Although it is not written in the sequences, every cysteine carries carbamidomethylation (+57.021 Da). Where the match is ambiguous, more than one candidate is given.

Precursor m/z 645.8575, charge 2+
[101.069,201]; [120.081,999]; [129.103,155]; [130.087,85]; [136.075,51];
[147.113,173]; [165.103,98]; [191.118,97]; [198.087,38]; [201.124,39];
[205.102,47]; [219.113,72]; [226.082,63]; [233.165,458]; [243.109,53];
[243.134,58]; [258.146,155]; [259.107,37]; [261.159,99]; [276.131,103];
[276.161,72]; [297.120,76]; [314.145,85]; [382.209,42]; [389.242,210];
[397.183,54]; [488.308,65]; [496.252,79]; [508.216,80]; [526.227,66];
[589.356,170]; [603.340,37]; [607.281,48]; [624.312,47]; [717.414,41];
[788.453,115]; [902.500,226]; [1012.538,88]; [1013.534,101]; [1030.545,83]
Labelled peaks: 120.08 [F immonium]; 129.10 [y1-H2O]; 130.09 [y1-NH3]; 147.11 [y1]; 201.12 [int(TV)]; 233.17 [a2]; 243.11 [int(QN)]; 243.13 [int(IE)]; 258.15 [y2-H2O]; 261.16 [b2]; 314.15 [int(QNA)]; 389.24 [y3]; 488.31 [y4]; 589.36 [y5]; 717.41 [y6]; 788.45 [y7]; 902.50 [y8]; 1012.54 [y9-H2O]; 1013.53 [y9-NH3]; 1030.55 [y9]
ID: IFQNAQTVIEK (0.99)
Modifications: none
Mass error: +1.9 ppm
Bond coverage: 8 of 10
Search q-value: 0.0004
Source protein: NADH oxidase (TPE_0842, S5ZYX1)
Location: 145-155
Measured neutral mass: 1289.700 Da

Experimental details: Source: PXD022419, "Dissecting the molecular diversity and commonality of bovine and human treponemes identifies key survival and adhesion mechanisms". Recorded for this sample: organism: Treponema pedis; material: cell pellet. Protease: trypsin. Recorded on Q Exactive.